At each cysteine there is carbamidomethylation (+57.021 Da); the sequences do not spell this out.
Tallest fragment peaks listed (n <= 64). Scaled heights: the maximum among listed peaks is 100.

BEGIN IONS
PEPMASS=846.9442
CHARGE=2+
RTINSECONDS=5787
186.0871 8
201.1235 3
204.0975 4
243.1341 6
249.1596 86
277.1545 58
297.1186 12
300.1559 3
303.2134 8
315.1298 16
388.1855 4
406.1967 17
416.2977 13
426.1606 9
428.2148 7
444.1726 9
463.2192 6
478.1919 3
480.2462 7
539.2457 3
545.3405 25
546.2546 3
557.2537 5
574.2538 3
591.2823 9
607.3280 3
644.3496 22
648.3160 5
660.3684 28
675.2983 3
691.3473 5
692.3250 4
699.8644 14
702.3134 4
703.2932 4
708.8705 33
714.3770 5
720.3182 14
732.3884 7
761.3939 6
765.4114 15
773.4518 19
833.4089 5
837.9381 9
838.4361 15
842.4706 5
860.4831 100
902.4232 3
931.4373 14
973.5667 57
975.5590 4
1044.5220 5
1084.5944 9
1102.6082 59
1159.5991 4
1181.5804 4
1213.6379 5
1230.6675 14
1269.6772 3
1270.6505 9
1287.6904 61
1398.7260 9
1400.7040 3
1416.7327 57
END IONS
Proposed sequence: YLEGQEISIDELRK
Confidence: 0.99
Elemental formula: C74H121N19O26
Calculated mass: 1691.8730 Da
Precursor error: +0.5 ppm
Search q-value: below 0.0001
Source protein: Elongation factor G (fusA, O66428)
Organism: Aquifex aeolicus
Precursor neutral mass: 1691.874 Da
Order taken from the database: R13-K14
Assignments: 186.09 -> internal GQ, 243.13 -> internal LE, 249.16 -> a2, 277.15 -> b2, 297.12 -> internal EGQ-H2O, 300.16 -> internal LEG, 303.21 -> y2, 315.13 -> internal EGQ, 388.19 -> b3-H2O, 406.20 -> b3, 416.30 -> y3, 428.21 -> internal LEGQ, 444.17 -> internal EGQE, 463.22 -> b4, 545.34 -> y4, 574.25 -> b5-NH3, 591.28 -> b5, 607.33 -> y10-NH3++, 644.35 -> y11++, 660.37 -> y5, 692.33 -> a6, 699.86 -> y12-H2O++, 702.31 -> b6-H2O, 703.29 -> b6-NH3, 708.87 -> y12++, 720.32 -> b6, 765.41 -> y13++, 773.45 -> y6, 833.41 -> b7, 837.94 -> p-H2O++, 838.44 -> p-NH3++, 842.47 -> y7-H2O, 860.48 -> y7, 902.42 -> b8-H2O, 973.57 -> y8, 1084.59 -> y9-H2O, 1102.61 -> y9, 1213.64 -> y10-NH3, 1230.67 -> y10, 1269.68 -> y11-H2O, 1287.69 -> y11, 1398.73 -> y12-H2O, 1416.73 -> y12
Likely interfering peptide: SLFYHLPQDVSEEK (2+, m/z 846.41): 201.12 -> b2, 648.32 -> b5, 761.39 -> b6, 931.44 -> y8, 1044.52 -> y9, 1181.58 -> y10

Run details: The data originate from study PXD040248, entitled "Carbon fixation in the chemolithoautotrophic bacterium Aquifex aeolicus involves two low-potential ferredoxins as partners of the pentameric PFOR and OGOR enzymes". Material from Aquifex aeolicus was analysed. Experimental condition: strain: VF5; material: cells; medium: SME mineral medium with H2/CO2 and thiosulfate; time: late exponential phase; extract: soluble fraction. Digestion enzyme: trypsin. Mass spectrometer: Q Exactive. Fragmentation method: HCD.